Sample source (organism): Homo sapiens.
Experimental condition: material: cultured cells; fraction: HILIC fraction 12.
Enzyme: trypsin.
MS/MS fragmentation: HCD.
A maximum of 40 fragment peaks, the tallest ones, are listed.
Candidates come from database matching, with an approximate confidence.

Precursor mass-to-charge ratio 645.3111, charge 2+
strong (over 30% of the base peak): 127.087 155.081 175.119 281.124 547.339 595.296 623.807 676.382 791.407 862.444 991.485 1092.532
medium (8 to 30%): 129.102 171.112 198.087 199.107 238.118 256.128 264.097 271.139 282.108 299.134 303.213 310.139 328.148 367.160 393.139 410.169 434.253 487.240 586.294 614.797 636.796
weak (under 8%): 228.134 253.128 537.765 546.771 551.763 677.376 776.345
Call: (+43.01)-GPTEADELMKR
Match probability: 0.99
Close rivals: none
PTMs: carbamylation on the N-terminus
Calculated monoisotopic mass: 1288.6082 Da
Intensity explained: 70%
Species: Homo sapiens
Precursor neutral mass: 1288.608 Da
Residues whose order the peaks leave open: none
Ion assignments:
175.119: y(1) +R
303.213: y(2) +K
434.253: y(3) +M
547.339: y(4) +L
676.382: y(5) +E
791.407: y(6) +D
862.444: y(7) +A
991.485: y(8) +E
1092.532: y(9) +T
546.771: y(9)^2
595.296: y(10)^2 +P
198.087: b(2) +(+43.01)-GP
299.134: b(3) +T
487.240: y(8)-H2O^2
537.765: y(9)-H2O^2
586.294: y(10)-H2O^2
281.124: b(3)-H2O
410.169: b(4)-H2O
271.139: a(3)
636.796: precursor-NH3^2
171.112: internal-PT-CO
199.107: internal-PT
310.139: internal-PTE-H2O
328.148: internal-PTE